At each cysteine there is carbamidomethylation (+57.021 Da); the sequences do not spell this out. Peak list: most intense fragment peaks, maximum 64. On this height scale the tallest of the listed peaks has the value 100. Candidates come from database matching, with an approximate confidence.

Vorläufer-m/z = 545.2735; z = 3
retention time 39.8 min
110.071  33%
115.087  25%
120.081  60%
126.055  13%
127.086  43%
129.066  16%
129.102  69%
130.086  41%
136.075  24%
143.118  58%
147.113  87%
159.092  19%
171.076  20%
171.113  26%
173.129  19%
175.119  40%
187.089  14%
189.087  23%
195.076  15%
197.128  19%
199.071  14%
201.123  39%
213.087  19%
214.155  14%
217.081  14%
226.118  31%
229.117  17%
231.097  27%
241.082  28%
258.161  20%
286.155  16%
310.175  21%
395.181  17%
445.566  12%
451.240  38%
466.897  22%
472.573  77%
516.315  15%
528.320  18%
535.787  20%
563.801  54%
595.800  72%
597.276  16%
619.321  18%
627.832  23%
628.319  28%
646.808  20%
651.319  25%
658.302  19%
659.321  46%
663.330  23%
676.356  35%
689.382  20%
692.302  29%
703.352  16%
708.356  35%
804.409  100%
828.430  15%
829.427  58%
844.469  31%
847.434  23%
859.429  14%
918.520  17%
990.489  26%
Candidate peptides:
- LDIGNTEMKLEENK (tentative)
- FACFERTVEALYK (doubtful)
Neutral mass: 1632.799 Da
Explained peaks (best match): 129.102 y1-H2O; 130.086 y1-NH3; 147.113 y1; 187.089 y3-NH3 2+; 201.123 a2; 229.117 b2; 597.276 b6-NH3; 646.808 y11 2+; 703.352 y12 2+

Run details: Species in the dataset: Homo sapiens and Mus musculus. Recorded for this sample: strain: C57BL/6; material: cerebellum; genotype: wild type; extract: whole tissue lysate (8 M urea); method: Orbitrap Exploris 480. The peptides come from proteins digested with trypsin. Fragmentation | HCD.